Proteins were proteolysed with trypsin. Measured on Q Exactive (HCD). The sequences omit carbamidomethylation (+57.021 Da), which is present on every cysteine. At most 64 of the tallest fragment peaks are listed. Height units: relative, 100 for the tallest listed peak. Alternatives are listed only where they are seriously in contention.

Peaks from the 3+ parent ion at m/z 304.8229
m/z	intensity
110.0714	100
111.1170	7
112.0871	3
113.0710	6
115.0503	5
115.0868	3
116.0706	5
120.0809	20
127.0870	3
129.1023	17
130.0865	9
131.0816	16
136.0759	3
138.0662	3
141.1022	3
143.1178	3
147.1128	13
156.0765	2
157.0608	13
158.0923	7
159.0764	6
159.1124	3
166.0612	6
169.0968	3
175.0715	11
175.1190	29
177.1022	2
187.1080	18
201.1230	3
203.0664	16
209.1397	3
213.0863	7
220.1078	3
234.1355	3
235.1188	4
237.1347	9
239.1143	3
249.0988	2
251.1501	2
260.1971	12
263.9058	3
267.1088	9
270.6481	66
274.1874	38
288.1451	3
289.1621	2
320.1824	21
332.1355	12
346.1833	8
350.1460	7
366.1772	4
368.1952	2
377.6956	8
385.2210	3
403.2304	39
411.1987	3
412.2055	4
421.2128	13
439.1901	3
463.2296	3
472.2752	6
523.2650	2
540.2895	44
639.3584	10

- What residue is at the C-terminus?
  R = arginine.

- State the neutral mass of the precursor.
  From (m/z − 1.00728) × 3 we get 911.447 Da.

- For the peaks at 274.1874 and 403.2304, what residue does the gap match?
  Spacing 129.0430 -> glutamate (E), residue mass 129.0426.

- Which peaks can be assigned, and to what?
  m/z 110.0714: immonium H
m/z 112.0871: immonium R-NH3
m/z 131.0816: a2
m/z 158.0923: y1-NH3
m/z 159.0764: b2
m/z 175.0715: internal SD-CO
m/z 175.1190: y1
m/z 203.0664: internal SD
m/z 209.1397: internal VH-CO
m/z 237.1347: internal VH
m/z 239.1143: internal HE-CO
m/z 249.0988: internal HE-H2O
m/z 267.1088: internal HE
m/z 270.6481: y4 2+
m/z 274.1874: y2
m/z 320.1824: y5 2+
m/z 366.1772: internal VHE
m/z 377.6956: y6 2+
m/z 385.2210: y3-H2O
m/z 403.2304: y3
m/z 412.2055: y7-H2O 2+
m/z 421.2128: y7 2+
m/z 439.1901: internal SDVH
m/z 523.2650: y4-NH3
m/z 540.2895: y4
m/z 639.3584: y5

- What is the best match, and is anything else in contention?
  ASDVHEVR, probability 99%